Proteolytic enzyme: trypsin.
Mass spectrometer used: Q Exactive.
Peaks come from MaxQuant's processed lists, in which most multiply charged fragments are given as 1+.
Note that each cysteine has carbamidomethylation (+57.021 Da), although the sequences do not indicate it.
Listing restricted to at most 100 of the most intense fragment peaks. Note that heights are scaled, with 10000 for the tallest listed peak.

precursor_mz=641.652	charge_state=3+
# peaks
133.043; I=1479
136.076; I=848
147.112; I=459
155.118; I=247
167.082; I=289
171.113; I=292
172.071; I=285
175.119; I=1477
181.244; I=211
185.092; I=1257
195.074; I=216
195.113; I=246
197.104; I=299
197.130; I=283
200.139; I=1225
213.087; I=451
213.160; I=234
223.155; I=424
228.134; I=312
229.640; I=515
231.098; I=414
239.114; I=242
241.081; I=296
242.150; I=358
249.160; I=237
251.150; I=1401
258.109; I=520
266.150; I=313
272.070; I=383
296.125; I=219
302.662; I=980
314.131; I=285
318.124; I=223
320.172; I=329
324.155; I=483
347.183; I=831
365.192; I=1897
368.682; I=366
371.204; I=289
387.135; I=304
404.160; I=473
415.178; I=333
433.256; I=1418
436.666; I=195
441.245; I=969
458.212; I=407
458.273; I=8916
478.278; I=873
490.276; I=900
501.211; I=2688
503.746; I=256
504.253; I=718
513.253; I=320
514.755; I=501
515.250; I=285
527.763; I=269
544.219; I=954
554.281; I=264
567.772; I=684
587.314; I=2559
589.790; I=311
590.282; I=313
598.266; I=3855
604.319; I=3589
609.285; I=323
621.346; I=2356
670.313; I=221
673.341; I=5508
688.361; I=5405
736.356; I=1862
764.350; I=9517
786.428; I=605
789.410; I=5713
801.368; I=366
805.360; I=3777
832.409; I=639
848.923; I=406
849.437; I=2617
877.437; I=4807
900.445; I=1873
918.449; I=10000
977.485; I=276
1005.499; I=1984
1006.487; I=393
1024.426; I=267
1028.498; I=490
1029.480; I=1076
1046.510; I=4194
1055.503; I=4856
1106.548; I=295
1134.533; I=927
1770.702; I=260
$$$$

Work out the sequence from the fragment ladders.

For the precursor at m/z 641.652 in charge state 3+, the neutral mass is 1921.934 Da.

Series: y; read from: C-terminus; start: water plus a proton (19.018):
y1 175.119: +156.101 = R
y? 458.273: +283.154 = a gap that this step does not resolve
y? 587.314: +129.041 = E
y? 688.361: +101.047 = T
y? 789.410: +101.049 = T
y? 918.449: +129.039 = E
y? 1046.510: +128.061 = Q
From the final y ion to the whole peptide (MH+): 876.43 = a gap that this step does not resolve

b series, reading in from the N-terminus, initial value a proton (1.007):
b2 320.172: +319.165 = a gap that fits R + Y (order open)
b3 433.256: +113.084 = L/I
b4 490.276: +57.020 = G
b5 604.319: +114.043 = N
b6 764.350: +160.031 = C(+57.02)
b7 877.437: +113.087 = L/I
b8 1005.499: +128.062 = Q
b9 1134.533: +129.034 = E

The steps fix <gap 319.165>LGNCLQETTE<gap 283.154>R, where a mass stands for residues that they leave open. L = Leu or Ile.

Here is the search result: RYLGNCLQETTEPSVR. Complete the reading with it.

Gap 319.165 -> RY (319.164)
Gap 283.154 -> PSV (283.153)
Whole peptide: calculated 1921.932 Da, measured 1921.934.

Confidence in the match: very high
What each peak is: imm. C(cam) = 133.04 | imm. Y = 136.08 | int. PS-H2O = 167.08 | int. LG = 171.11 | int. GN = 172.07 | y1 = 175.12 | int. PS = 185.09 | int. ET-H2O = 213.09 | y4++ = 229.64 | int. ET = 231.10 | int. LQ = 242.15 | int. QE = 258.11 | b5++ = 302.66 | b2 = 320.17 | b3 = 433.26 | y4-NH3 = 441.25 | y4 = 458.27 | b4 = 490.28 | y9-H2O++ = 514.76 | y9-NH3++ = 515.25 | b9++ = 567.77 | y5 = 587.31 | b5 = 604.32 | b10-H2O++ = 609.29 | y6 = 688.36 | a6 = 736.36 | b6 = 764.35 | y7 = 789.41 | a7 = 849.44 | b7 = 877.44 | y8-H2O = 900.45 | y8 = 918.45 | b8 = 1005.50 | y9-H2O = 1028.50 | y9-NH3 = 1029.48 | y9 = 1046.51 | a9 = 1106.55 | b9 = 1134.53